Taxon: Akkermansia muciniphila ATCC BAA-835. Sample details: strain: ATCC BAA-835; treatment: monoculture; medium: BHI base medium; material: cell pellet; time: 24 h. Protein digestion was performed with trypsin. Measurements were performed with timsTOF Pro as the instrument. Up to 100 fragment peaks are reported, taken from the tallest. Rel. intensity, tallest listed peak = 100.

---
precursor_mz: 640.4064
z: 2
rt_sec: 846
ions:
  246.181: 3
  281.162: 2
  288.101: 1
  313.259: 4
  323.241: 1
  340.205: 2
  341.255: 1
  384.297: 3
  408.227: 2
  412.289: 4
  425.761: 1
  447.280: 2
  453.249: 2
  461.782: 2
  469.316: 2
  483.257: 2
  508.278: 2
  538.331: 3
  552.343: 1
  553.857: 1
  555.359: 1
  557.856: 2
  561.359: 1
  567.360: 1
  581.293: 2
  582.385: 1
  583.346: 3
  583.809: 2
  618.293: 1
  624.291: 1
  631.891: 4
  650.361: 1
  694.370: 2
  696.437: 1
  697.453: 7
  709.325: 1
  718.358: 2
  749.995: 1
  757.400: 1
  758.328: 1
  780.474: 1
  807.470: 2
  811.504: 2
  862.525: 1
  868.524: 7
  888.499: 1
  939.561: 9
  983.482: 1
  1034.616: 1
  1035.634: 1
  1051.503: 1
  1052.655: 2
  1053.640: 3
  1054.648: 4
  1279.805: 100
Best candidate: KVIAGNPQLLVK (secure)
Modified residues: none | Calculated mass: 1278.8024 Da | Intensity explained: 73% | Bonds covered: 7 of 11 | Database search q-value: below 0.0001 | From protein: Glycoside hydrolase family 31 (Amuc_1008, B2UQU9) | Position in protein: 816-827 | Taxon: Akkermansia muciniphila | Precursor neutral mass: 1278.798 Da
Interpreted peaks: 246.181 y2; 697.453 y6; 811.504 y7; 868.524 y8; 939.561 y9; 1052.655 y10; 341.255 b3; 412.289 b4; 469.316 b5; 583.346 b6; 1034.616 b10; 567.360 b11(2+); 1035.634 y10-NH3; 323.241 b3-H2O; 313.259 a3; 384.297 a4; 555.359 a6; 631.891 p-NH3(2+); 1279.805 p; 453.249 int NPQL